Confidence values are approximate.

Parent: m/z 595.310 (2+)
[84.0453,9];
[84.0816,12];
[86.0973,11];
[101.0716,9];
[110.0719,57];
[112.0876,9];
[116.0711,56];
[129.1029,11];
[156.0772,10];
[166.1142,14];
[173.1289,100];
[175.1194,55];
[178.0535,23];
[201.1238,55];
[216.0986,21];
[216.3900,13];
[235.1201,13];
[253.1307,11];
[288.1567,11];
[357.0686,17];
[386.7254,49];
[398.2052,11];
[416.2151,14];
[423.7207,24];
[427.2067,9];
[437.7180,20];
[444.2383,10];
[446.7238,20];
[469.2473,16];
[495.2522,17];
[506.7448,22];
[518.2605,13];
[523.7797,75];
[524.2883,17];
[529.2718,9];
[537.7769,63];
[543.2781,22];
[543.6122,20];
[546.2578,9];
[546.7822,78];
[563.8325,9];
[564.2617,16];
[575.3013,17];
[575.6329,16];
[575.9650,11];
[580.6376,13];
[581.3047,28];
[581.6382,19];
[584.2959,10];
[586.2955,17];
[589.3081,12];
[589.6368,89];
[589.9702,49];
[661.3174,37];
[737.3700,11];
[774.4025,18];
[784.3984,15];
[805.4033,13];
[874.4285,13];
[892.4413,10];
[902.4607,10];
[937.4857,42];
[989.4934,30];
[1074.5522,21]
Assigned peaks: imm. Q-NH3 = 84.0453 | imm. L/I = 86.0973 | imm. Q = 101.0716 | imm. H = 110.0719 | imm. R-NH3 = 112.0876 | y1 = 116.0711 | a2 = 173.1289 | b2 = 201.1238 | internal SQ = 216.0986 | y2-H2O = 235.1201 | y2 = 253.1307 | b3 = 288.1567 | b4-H2O = 398.2052 | b4 = 416.2151 | b8 2+ = 469.2473 | y8 2+ = 495.2522 | b9 2+ = 537.7769 | y9-NH3 2+ = 543.2781 | internal HRDH = 546.2578 | y5 = 661.3174 | y6 = 774.4025 | y7 = 902.4607 | b8 = 937.4857 | y8 = 989.4934 | b9 = 1074.5522
Best hit: SLSQIHRDHP
Confidence: near certain
PTMs: none
Chemical formula: C50H80N18O16
Monoisotopic mass: 1188.6000 Da
Intensity explained: 43%
Protein: Mannosylglycerate hydrolase MGH1-like glycoside hydrolase domain-containing protein (NITINOP_0664, A0A0S4KMP4)
Position in protein: 733-742
Stretches of unproven order: S1-L2, H6-D8

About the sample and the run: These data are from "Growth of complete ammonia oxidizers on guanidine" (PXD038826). This one is from Candidatus Nitrospira inopinata. The protein sample was treated with trypsin for digestion. Setup: Q Exactive HF, HCD.